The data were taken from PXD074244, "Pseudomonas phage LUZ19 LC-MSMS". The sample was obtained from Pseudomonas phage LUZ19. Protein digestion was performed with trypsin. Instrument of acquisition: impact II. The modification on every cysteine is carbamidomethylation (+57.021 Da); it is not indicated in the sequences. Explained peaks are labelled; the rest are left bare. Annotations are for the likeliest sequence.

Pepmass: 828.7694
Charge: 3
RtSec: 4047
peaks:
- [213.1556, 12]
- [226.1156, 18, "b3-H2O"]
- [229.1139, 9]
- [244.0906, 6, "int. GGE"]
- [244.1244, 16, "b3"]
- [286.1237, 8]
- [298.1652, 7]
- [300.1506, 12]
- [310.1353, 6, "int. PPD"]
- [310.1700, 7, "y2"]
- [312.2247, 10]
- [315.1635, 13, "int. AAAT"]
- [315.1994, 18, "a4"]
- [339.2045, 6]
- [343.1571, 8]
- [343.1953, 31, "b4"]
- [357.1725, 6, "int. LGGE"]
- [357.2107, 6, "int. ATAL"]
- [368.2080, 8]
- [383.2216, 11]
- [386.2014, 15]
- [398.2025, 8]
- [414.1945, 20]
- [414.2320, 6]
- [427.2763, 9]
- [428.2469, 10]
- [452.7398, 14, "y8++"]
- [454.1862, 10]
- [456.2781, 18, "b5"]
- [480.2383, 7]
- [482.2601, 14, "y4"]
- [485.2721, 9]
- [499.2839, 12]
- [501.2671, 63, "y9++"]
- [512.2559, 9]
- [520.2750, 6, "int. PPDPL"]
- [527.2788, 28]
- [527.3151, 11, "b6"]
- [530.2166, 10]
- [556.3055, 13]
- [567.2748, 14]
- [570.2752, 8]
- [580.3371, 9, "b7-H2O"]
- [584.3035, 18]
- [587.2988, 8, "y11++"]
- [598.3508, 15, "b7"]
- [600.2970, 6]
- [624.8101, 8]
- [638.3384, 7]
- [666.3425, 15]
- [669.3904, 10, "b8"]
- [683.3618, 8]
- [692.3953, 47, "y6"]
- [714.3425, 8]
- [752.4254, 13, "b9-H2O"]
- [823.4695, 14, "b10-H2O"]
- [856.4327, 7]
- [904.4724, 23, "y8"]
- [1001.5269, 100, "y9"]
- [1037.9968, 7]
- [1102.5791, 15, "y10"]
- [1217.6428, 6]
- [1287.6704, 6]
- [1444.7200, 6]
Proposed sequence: ATAVIAAATALGGEGGATPPDPLTAYK
Est. probability: 99%
Other contenders: none close
Mods: none; Formula: C110H178N28O37; Calculated mass: 2483.2908 Da; Mass error: -1.8 ppm; Matched intensity: 57%; Cleavages seen: 13 of 26; Species: Pseudomonas phage; Residues the ladder does not order: A1-A3, T9-G16, P20-D21, P22-L23, T24-A25, Y26-K27